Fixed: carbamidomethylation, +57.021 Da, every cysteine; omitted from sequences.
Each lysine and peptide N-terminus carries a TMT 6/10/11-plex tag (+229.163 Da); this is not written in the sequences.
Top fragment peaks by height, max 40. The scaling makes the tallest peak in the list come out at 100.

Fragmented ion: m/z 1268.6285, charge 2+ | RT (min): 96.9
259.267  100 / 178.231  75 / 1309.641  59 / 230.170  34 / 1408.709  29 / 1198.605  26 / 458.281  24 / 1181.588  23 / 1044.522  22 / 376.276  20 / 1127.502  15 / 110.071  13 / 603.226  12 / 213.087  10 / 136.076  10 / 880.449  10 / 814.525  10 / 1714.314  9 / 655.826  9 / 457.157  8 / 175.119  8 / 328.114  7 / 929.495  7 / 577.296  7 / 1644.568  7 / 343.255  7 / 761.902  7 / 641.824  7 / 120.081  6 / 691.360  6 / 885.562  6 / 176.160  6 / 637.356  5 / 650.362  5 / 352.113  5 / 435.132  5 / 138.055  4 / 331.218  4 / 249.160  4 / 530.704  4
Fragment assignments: 603.23 -> y(5), 343.26 -> b(1), 458.28 -> b(2), 929.50 -> b(6), 1044.52 -> b(7), 1181.59 -> b(8), 1309.64 -> b(9), 1408.71 -> b(10), 328.11 -> PDD internal, 457.16 -> PDDE internal, 110.07 -> imm. H, 230.17 -> cleaved tag
Matches:
* IN[Deamidated]GVWEDHQVLAILNPDDEQ as its M+1 isotope (prob. 60%)
* IN[Deamidated]GVWEDHQVLAILN[Deamidated]PDDEQ (prob. 15%)
A deamidated peptide is hard to tell from a heavier isotope of the unmodified one.

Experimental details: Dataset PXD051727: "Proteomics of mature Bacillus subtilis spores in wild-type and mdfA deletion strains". Material from Bacillus subtilis PY79 was analysed. Sample details: strain: PY79; material: mature spores; extract: high pH reversed-phase peptide fraction; fraction: 2. Peptides were produced with trypsin as the protease. Measurements were performed with Orbitrap Fusion as the instrument.